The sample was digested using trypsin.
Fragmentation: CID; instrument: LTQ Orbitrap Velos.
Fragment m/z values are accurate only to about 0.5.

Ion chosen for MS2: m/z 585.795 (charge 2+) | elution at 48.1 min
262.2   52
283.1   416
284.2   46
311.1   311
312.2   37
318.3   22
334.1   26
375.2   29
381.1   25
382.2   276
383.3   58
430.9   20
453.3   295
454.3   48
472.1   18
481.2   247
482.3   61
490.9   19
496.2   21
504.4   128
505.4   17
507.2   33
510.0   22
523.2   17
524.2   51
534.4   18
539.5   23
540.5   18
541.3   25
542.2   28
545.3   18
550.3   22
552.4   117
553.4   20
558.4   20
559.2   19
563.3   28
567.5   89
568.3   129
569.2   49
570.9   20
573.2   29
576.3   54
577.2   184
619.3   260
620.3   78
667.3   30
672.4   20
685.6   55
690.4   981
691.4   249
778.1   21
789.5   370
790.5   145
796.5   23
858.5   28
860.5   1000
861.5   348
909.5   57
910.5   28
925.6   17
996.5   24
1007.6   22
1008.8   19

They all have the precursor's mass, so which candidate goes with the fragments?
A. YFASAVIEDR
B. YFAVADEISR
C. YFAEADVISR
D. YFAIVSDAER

Option B, YFAVADEISR. Totals of matched b and y ions: 9 for A, 17 for B, 12 for C and 11 for D.

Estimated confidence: 99%
Fragment annotation:
y(2): 262.2
a(2): 283.1
b(2): 311.1
y(3): 375.2
b(3): 382.2
b(3) isotope: 383.3
y(8)++: 430.9
a(4): 453.3
b(4): 481.2
b(4) isotope: 482.3
y(4): 504.4
y(4) isotope: 505.4
b(5): 552.4
b(5) isotope: 553.4
y(5): 619.3
y(5) isotope: 620.3
b(6): 667.3
y(6)-H2O: 672.4
y(6): 690.4
y(6) isotope: 691.4
y(7): 789.5
y(7) isotope: 790.5
b(7): 796.5
y(8): 860.5
y(8) isotope: 861.5
b(8): 909.5
b(8) isotope: 910.5
b(9): 996.5
y(9): 1007.6